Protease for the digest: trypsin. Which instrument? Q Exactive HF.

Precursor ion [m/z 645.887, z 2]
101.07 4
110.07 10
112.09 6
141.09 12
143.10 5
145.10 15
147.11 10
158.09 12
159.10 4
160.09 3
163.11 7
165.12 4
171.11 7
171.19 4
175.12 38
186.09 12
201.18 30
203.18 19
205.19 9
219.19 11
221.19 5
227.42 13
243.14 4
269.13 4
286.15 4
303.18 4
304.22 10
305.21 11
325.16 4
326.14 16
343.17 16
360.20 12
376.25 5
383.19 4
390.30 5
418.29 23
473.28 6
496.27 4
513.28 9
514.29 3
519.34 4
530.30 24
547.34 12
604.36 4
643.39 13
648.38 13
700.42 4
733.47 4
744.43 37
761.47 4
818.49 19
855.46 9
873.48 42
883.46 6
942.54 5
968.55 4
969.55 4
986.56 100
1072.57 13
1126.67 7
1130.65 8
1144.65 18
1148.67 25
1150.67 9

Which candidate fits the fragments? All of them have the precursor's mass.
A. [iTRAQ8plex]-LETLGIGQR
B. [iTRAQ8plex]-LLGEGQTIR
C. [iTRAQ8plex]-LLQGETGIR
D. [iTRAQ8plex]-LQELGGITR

Result: A, [iTRAQ8plex]-LETLGIGQR.

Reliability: firm
Identified fragments: [(873.48, "y_8"), (175.12, "y_1"), (744.43, "y_7"), (530.30, "y_5"), (418.29, "b_1"), (818.49, "b_5"), (343.17, "y_3-NH3"), (643.39, "y_6"), (648.38, "b_3"), (547.34, "b_2"), (360.20, "y_3"), (158.09, "y_1-NH3"), (855.46, "y_8-H2O"), (513.28, "y_5-NH3"), (112.09, "imm(R-NH3)"), (473.28, "y_4"), (390.30, "a_1"), (101.07, "imm(Q)"), (761.47, "b_4"), (286.15, "y_2-NH3"), (519.34, "a_2"), (733.47, "a_4"), (303.18, "y_2")]